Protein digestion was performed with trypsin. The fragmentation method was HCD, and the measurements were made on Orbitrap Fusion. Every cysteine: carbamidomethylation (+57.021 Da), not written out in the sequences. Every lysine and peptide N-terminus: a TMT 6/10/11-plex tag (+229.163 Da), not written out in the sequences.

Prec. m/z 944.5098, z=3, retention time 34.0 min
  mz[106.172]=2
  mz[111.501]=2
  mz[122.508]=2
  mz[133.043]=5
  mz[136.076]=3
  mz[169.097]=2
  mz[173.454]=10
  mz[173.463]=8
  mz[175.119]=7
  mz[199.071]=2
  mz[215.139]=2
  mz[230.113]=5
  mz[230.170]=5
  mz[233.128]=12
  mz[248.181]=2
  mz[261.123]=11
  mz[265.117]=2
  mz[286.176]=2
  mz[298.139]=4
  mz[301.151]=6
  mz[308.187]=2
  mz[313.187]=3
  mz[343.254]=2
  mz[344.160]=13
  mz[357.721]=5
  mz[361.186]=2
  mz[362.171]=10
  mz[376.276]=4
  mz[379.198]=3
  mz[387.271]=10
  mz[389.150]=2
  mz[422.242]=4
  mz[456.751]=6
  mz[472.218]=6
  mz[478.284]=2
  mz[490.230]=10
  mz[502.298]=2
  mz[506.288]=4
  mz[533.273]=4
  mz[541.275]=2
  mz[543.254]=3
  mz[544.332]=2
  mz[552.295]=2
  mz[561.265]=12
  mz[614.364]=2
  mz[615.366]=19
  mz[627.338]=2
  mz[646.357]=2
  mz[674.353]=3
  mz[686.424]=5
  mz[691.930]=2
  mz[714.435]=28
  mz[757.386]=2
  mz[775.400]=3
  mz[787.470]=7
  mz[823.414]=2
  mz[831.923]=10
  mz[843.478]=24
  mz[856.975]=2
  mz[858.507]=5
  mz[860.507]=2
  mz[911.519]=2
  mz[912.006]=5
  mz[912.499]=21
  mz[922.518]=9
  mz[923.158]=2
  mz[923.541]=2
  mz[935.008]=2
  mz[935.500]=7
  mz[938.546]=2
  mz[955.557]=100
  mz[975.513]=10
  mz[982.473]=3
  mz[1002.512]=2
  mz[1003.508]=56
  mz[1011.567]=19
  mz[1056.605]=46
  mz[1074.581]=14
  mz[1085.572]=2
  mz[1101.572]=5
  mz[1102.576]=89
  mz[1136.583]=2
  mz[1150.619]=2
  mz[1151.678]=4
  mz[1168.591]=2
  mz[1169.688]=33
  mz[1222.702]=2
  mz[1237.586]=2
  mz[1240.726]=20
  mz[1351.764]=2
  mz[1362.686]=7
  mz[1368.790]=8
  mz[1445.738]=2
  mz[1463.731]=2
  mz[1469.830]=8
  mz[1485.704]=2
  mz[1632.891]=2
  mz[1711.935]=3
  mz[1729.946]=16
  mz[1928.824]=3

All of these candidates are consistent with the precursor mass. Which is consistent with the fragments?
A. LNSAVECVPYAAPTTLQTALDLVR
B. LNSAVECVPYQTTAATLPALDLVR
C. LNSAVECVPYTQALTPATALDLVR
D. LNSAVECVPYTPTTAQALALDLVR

(C)
Ion types: b and y; matched: 16 for A, 16 for B, 24 for C and 17 for D.

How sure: 99%
Ions assigned: y9 at 955.557, b8 at 1102.576, b7 at 1003.508, y10 at 1056.605, y11 at 1169.688, b5 at 714.435, b6 at 843.478, y12 at 1240.726, b4 at 615.366, y16 at 1729.946, a8 at 1074.581, int(PYT-H2O) at 344.160, int(PY-CO) at 233.128, int(PYTQA) at 561.265, int(PY) at 261.123, y3 at 387.271, int(PYTQ) at 490.230, int(PYT) at 362.171, a7 at 975.513, y14 at 1469.830, y13 at 1368.790, y7 at 787.470, y1 at 175.119, b10 at 1362.686, int(TQA) at 301.151, y8 at 858.507, tag ion at 230.170, imm(C(cam)) at 133.043, y6 at 686.424, int(TQ) at 230.113, y11-H2O at 1151.678, int(PYTQAL) at 674.353, y16-H2O at 1711.935, int(QAL) at 313.187, imm(Y) at 136.076, b1 at 343.254, b11 at 1463.731, b3 at 544.332, y9(2+) at 478.284, y13-NH3 at 1351.764, int(LT) at 215.139, int(ALT) at 286.176, int(PA) at 169.097, int(VEC) at 389.150, b11-H2O at 1445.738, int(YT) at 265.117, y15 at 1632.891, y4 at 502.298